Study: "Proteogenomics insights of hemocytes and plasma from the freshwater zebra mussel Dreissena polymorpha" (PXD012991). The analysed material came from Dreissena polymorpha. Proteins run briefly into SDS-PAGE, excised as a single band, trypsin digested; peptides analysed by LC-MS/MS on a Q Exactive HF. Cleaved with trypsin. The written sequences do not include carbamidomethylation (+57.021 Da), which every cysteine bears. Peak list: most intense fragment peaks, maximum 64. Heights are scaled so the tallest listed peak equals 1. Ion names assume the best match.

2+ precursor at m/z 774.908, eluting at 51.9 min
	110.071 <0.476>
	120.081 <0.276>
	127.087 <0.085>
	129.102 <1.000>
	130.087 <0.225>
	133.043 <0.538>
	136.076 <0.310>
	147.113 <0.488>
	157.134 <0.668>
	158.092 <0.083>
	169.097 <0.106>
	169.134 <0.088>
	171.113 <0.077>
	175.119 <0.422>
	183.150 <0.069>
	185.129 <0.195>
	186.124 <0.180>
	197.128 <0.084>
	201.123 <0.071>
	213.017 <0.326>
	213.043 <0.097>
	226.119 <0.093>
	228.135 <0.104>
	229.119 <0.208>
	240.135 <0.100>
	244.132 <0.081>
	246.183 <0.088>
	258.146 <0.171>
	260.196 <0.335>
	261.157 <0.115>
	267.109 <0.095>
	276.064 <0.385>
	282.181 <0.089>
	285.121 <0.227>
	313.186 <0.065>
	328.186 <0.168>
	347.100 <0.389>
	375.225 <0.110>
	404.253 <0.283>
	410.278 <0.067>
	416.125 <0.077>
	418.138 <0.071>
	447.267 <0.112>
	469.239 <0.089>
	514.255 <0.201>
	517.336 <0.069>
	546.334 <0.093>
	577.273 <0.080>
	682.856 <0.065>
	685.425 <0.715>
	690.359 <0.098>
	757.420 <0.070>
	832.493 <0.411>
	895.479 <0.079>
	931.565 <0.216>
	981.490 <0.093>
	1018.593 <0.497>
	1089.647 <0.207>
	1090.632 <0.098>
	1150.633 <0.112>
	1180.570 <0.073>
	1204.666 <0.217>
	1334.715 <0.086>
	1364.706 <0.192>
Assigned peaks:
147.11	y(1)
404.25	y(3)
517.34	y(4)
685.43	y(6)
832.49	y(7)
931.57	y(8)
1018.59	y(9)
1089.65	y(10)
1204.67	y(11)
1364.71	y(12)
682.86	y(12)²⁺
185.13	b(2)
129.10	y(1)-H2O
130.09	y(1)-NH3
258.15	y(2)-H2O
157.13	a(2)
282.18	internal-PAI
410.28	internal-PAIK
120.08	imm(F)
133.04	imm(C(cam))
Top hit: AICDASVFPAIKEK, 0.99
Modified residues: only the fixed ones
Molecular formula: C69H113N17O21S
Backbone bonds with an ion: 10 of 13
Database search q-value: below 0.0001
Stretches of unproven order: A1-I2, P9-A10, K12-E13